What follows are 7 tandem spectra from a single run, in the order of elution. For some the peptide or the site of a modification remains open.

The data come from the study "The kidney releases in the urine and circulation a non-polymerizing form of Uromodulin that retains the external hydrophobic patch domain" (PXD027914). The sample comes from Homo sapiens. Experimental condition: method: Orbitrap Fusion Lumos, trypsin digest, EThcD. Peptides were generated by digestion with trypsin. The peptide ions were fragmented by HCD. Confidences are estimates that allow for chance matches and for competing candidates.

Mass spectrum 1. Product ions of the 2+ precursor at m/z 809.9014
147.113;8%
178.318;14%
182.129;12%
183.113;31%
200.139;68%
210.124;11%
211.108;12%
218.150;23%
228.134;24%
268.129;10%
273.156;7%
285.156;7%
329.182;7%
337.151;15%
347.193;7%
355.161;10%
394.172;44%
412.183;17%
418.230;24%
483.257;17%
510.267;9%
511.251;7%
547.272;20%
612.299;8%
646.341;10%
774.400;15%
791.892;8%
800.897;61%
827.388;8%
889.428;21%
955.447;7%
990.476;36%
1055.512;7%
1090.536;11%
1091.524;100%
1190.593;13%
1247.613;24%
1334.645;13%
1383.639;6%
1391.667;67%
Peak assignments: y1 +K (147.11), y2 +A (218.15), y3 +E (347.19), y4 +A (418.23), y5 +Q[Deamidated] (547.27), y6 +V (646.34), y7 +Q (774.40), y8 +D (889.43), y9 +T (990.48), y10 +T (1091.52), y11 +V (1190.59), y12 +G (1247.61), y13 +S (1334.65), y14 +G (1391.67), b2 +QV (228.13), b3 +G (285.16), y3-H2O (329.18), b2-H2O (210.12), b2-NH3 (211.11), b3-NH3 (268.13), b4-NH3 (355.16), b5-NH3 (412.18), b6-H2O (510.27), b6-NH3 (511.25), b7-NH3 (612.30), b9-H2O (827.39), b10-H2O (955.45), b14-H2O (1383.64), a2 (200.14), precursor-H2O²⁺ (800.90)
Possible sequences:
- QVGSGVTTDQVQ[Deamidated]AEAK: almost certain, 99%
Elemental formula: C66H111N19O28
Calculated mass: 1617.7846 Da

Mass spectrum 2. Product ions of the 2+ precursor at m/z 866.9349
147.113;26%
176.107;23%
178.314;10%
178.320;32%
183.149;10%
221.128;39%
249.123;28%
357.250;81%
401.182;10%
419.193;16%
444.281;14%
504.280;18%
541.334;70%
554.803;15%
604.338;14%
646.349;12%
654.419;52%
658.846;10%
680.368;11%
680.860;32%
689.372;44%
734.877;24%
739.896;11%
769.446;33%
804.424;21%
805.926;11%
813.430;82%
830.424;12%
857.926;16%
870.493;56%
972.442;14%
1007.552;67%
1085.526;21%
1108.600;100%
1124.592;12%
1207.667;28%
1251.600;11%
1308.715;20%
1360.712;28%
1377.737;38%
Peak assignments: -
Possible sequences: none found

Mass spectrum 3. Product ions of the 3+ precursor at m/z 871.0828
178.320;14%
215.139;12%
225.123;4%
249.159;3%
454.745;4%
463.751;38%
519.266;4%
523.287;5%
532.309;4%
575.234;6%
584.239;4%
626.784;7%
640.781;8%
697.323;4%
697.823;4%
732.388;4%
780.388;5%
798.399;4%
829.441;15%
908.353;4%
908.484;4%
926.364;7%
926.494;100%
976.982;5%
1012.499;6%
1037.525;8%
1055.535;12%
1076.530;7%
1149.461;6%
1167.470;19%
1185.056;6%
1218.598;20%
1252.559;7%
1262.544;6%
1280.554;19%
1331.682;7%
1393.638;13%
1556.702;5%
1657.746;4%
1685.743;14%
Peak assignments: -
Possible sequences: unassigned

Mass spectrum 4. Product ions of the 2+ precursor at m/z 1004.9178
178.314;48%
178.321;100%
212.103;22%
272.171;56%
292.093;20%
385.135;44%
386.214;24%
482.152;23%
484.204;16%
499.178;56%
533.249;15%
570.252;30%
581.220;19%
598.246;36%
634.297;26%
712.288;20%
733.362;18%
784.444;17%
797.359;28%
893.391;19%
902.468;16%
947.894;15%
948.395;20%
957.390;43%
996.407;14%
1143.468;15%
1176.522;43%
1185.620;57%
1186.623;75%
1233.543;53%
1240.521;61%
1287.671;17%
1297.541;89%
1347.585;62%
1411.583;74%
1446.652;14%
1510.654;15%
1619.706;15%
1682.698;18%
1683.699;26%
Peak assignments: y2 +PR (272.17), y12 (1510.65), y14 +GD (1682.70), y16²⁺ +PD (947.89), b2 +NP (212.10), b5 +DGD (499.18), b5-NH3 (482.15), precursor-NH3²⁺ (996.41), y16²⁺ iso1 (948.40), y14 iso1 (1683.70)
Possible sequences:
- NPDGDIN[Deamidated]GPWC[Carbamidomethyl]YTMN[Deamidated]PR: about even, 60%

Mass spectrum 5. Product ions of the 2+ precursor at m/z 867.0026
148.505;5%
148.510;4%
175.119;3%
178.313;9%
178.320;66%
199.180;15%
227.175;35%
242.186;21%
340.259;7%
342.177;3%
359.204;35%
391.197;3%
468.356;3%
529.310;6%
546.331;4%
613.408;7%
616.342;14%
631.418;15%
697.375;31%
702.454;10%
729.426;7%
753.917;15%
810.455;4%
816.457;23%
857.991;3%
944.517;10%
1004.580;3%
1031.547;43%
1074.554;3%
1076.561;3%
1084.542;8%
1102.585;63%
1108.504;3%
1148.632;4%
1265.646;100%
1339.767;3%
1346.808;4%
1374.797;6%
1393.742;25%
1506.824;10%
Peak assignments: -
Possible sequences: unidentified

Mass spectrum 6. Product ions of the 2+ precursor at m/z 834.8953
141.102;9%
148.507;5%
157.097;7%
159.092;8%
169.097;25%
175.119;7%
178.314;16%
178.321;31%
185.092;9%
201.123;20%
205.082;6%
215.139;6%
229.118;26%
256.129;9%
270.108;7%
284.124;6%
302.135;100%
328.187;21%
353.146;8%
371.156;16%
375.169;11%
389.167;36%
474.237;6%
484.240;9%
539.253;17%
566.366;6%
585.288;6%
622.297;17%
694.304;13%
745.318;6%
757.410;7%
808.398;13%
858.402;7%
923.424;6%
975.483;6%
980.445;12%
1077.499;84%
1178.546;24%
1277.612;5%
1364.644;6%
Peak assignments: y2 +AD (205.08), y3 +P (302.14), y7 (694.30), b4 (389.17), b9 (975.48), y3-H2O (284.12), b3-H2O (270.11), b4-H2O (371.16), b5-H2O (484.24), b6-H2O (585.29), b7-H2O (745.32), b8-H2O (858.40), int. SPA (256.13), int. ITC[Carbamidomethyl] (375.17), int. TC[Carbamidomethyl]LV (474.24)
Possible sequences:
- ESATITC[Carbamidomethyl]LVTGFSPAD: highly likely, 90%
Elemental formula: C71H113N17O27S
Calculated mass: 1667.7713 Da

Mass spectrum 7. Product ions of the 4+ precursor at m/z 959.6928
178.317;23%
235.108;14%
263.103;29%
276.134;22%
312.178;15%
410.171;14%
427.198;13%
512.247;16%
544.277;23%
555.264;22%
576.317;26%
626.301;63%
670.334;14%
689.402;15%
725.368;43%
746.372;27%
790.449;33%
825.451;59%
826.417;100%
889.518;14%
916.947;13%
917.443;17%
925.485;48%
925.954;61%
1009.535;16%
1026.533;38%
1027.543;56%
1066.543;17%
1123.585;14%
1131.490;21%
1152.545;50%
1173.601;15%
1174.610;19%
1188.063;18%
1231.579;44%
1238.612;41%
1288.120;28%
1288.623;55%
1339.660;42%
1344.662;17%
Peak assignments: y2 +HR (312.18), y4 +NE (555.26), y5 +A (626.30), y6 +V (725.37), y7 +T (826.42), y8 +V (925.49), y9 +T (1026.53), y10 +F (1173.60), y11 +N[Deamidated] (1288.62), y21²⁺ (1152.55), y22²⁺ +A (1188.06), y23²⁺ +S (1231.58), y24²⁺ +L (1288.12), y25²⁺ +L (1344.66), b2 +FN[Deamidated] (263.10), b3 +F (410.17), a2 (235.11), int. FQ (276.13), y10 iso1 (1174.61)
Possible sequences:
- FN[Deamidated]FQGTC[Carbamidomethyl]EYLLSAPC[Carbamidomethyl]HGPPLGAEN[Deamidated]FTVTVANEHR: highly likely, 90%
Elemental formula: C169H247N45O54S2
Calculated mass: 3834.7406 Da